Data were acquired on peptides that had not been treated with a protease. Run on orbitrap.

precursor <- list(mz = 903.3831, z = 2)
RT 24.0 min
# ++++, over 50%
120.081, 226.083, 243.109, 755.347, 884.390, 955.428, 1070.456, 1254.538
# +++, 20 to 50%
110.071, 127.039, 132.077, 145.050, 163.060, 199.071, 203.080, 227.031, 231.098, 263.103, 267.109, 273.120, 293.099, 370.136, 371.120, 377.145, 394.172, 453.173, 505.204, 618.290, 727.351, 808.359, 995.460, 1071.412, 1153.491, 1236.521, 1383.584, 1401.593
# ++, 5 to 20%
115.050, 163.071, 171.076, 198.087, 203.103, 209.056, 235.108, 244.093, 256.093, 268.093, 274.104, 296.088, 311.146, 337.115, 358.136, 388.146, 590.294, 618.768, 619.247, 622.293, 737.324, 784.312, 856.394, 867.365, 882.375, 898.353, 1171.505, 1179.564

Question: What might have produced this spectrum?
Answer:
1) FDNQIHEADTTENQSG: 0.99

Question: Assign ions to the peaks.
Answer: imm. H (110.071), imm. F (120.081), y2 (163.071), int(TT) (203.103), int(EN-H2O) (226.083), int(TE) (231.098), a2 (235.108), int(NQ) (243.109), int(EN) (244.093), b2 (263.103), int(HE) (267.109), y3-H2O (273.120), y3-NH3 (274.104), int(DNQ) (358.136), b3 (377.145), y4-NH3 (388.146), int(HEAD) (453.173), b4 (505.204), a5 (590.294), b5 (618.290), a6 (727.351), b6 (755.347), a7 (856.394), b7-NH3 (867.365), b7 (884.390), b8 (955.428), b9 (1070.456), b10-H2O (1153.491), b10 (1171.505), b11-H2O (1254.538), b12-H2O (1383.584), b12 (1401.593)

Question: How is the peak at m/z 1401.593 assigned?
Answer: That peak, m/z 1401.593, is b12: the first 12 residues (FDNQIHEADTTE), charge 1+.